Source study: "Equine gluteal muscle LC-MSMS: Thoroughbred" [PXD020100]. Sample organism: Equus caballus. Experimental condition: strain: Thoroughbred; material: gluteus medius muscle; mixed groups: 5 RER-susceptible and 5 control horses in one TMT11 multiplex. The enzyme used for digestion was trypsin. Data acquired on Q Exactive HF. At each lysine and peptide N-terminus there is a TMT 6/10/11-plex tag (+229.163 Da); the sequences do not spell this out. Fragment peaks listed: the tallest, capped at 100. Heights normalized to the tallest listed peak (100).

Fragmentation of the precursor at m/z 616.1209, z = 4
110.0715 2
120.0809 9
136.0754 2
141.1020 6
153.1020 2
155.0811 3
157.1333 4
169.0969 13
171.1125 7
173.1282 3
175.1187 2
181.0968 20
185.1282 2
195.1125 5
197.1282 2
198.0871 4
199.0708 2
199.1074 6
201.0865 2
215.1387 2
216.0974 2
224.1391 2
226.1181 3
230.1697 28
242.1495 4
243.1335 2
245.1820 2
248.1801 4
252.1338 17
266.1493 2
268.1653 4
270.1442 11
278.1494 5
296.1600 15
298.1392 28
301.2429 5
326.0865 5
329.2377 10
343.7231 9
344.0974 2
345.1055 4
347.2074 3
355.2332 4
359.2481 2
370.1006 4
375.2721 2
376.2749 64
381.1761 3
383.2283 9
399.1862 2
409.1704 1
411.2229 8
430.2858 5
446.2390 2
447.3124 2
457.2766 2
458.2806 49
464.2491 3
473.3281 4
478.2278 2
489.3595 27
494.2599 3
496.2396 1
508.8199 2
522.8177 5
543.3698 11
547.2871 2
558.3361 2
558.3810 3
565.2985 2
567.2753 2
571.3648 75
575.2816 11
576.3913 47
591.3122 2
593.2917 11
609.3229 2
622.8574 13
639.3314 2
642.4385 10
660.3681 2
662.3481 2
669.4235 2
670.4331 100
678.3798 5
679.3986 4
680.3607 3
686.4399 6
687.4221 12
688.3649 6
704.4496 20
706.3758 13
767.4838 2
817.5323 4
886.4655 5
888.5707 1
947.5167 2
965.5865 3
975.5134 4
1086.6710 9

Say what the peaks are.
y1 +K 376.27 | y2 +L 489.36 | y2++ 245.18 | y3 +S 576.39 | y4 +Q 704.45 | y5 +I 817.53 | y6 +A 888.57 | y8 +PT 1086.67 | b1 +V 329.24 | b2 +E 458.28 | b3 +L 571.36 | b4 +V 670.43 | b5 +P 767.48 | b7 +PT 965.59 | y1-NH3 359.25 | y3-H2O 558.38 | y4-H2O 686.44 | y4-NH3 687.42 | y4-H2O++ 343.72 | a1 301.24 | a2 430.29 | a3 543.37 | a4 642.44 | internal-PA-CO 141.10 | internal-AI-CO 157.13 | internal-PA 169.10 | internal-PT-CO 171.11 | internal-PT-H2O 181.10 | internal-AI 185.13 | internal-PP 195.11 | internal-VP 197.13 | internal-QS-H2O 198.09 | internal-PT 199.11 | internal-AE 201.09 | internal-EL-CO 215.14 | internal-QS 216.10 | internal-IQ 242.15 | internal-EL 243.13 | internal-TPA-H2O 252.13 | internal-TPA 270.14 | internal-PPT-H2O 278.15 | internal-PPT 296.16 | internal-PAE 298.14 | internal-IPTA 383.23 | internal-TPAE 399.19 | internal-PAEI 411.22 | internal-PPTPA 464.25 | internal-PTPAE 496.24 | internal-PPTPAE 593.29 | internal-PTPAEI 609.32 | intact tag 230.17

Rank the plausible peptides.
VELVPPTPAEIPTAIQSLK
How sure: 99%